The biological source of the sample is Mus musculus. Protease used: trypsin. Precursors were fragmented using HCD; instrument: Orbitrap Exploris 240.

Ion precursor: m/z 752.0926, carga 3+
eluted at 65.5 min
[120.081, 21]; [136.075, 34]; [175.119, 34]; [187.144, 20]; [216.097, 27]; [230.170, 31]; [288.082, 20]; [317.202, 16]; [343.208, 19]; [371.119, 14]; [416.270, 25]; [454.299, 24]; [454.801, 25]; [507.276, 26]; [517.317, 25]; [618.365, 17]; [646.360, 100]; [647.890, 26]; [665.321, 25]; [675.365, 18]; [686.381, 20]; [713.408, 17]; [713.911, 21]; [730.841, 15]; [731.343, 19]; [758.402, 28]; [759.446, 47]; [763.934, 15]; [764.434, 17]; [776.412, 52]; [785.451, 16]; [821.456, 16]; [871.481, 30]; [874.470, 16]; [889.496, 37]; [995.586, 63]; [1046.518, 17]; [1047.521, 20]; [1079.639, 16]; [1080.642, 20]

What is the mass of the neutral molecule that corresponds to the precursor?
The expression (m/z − 1.00728) × 3 evaluates to 2253.256 Da.

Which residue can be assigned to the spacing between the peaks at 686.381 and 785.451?
They sit 99.070 apart, and that matches valine (V) (residue mass 99.068).

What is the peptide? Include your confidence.
(tmt)-NYPATIIQEPLVLTEPAR
Estimated confidence: 99%

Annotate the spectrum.
ion	m/z
y9	995.586
b5	776.412
b6	889.496
imm(Y)	136.075
y1	175.119
intact tag	230.170
b6-H2O	871.481
b5-H2O	758.402
b2	507.276
y6	686.381
y3	343.208
b4	675.365
y7	785.451
Looks chimeric with: (tmt)-SVTELNGDTITNTMTLGDIVYK(tmt)R [z=4] - b2 416.270, b3 517.317, b4 646.360, b5 759.446, y7 1079.639